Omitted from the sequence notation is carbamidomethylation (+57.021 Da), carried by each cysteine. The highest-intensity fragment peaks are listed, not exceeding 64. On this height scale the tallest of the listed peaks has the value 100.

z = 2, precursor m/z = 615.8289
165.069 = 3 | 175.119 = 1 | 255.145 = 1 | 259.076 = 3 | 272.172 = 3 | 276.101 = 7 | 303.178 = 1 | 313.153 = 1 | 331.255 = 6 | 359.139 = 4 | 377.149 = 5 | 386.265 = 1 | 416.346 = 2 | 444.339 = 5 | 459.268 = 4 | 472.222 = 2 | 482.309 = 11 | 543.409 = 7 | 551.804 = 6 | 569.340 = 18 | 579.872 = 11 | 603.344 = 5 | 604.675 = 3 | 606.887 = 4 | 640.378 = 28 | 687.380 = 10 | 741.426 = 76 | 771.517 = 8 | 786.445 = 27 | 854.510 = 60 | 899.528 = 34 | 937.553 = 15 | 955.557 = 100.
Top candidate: M[+15.9949]QTLTASPIPR - 0.99
Theoretical neutral mass: 1229.6438 Da; Bond coverage: 8 of 10; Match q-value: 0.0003; Precursor neutral mass: 1229.643 Da; Order taken from the database: M1-Q2, P8-I9
Fragment ions:
175.119  y1+
272.172  y2+
482.309  y4+
569.340  y5+
640.378  y6+
741.426  y7+
854.510  y8+
955.557  y9+
276.101  b2+
377.149  b3+
255.145  y2-NH3+
937.553  y9-H2O+
259.076  b2-NH3+
313.153  b3-CH4SO+
359.139  b3-H2O+
472.222  b4-H2O+

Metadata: The sample was prepared from Physcomitrium patens. The protein sample was treated with trypsin for digestion. Mass spectrometer used: LTQ Orbitrap Velos.